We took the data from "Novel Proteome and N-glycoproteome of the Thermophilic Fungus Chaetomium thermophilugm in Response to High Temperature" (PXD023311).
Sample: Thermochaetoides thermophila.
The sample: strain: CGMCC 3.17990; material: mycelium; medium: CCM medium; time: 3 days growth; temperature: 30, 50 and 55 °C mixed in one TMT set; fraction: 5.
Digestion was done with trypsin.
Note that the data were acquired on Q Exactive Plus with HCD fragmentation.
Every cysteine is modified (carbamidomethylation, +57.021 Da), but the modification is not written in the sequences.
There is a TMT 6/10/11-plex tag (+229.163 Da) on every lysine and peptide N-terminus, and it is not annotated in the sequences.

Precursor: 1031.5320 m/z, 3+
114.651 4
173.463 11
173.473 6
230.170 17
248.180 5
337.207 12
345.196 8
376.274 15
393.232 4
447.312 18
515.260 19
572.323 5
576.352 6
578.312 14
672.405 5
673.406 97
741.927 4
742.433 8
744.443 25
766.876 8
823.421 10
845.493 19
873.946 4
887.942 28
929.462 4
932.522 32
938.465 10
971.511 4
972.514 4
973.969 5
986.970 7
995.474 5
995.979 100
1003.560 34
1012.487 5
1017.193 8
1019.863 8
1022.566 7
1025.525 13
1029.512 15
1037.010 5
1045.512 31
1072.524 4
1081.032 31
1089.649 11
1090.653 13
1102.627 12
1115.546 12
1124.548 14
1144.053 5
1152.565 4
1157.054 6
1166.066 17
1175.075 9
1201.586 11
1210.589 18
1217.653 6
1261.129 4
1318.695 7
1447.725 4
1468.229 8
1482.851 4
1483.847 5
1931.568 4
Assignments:
| m/z | ion |
|---|---|
| 376.274 | y1+ |
| 447.312 | y2+ |
| 576.352 | y3+ |
| 673.406 | y4+ |
| 337.207 | y4++ |
| 744.443 | y5+ |
| 845.493 | y6+ |
| 932.522 | y7+ |
| 1003.560 | y8+ |
| 1102.627 | y9+ |
| 1217.653 | y10+ |
| 1318.695 | y11+ |
| 1261.129 | y22++ |
| 345.196 | b1+ |
| 572.323 | b3+ |
| 1029.512 | b7+ |
| 515.260 | b7++ |
| 766.876 | b12++ |
| 823.421 | b13++ |
| 887.942 | b14++ |
| 938.465 | b15++ |
| 995.979 | b16++ |
| 1045.512 | b17++ |
| 1081.032 | b18++ |
| 1124.548 | b19++ |
| 1175.075 | b20++ |
| 1210.589 | b21++ |
| 1012.487 | b7-NH3+ |
| 929.462 | b15-H2O++ |
| 986.970 | b16-H2O++ |
| 1072.524 | b18-NH3++ |
| 1115.546 | b19-H2O++ |
| 1166.066 | b20-H2O++ |
| 1201.586 | b21-H2O++ |
| 1025.525 | prec-H2O+++ |
| 230.170 | cleaved tag |
Top hit: DNIGERDPTFGTLETDVASTAPEAK 0.99
Calculated monoisotopic mass: 3091.5715 Da
Precursor mass error: +0.9 ppm
Matched intensity: 80%
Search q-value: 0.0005
Protein match: Ribosomal protein L9 domain-containing protein (CTHT_0010280, G0S0J9)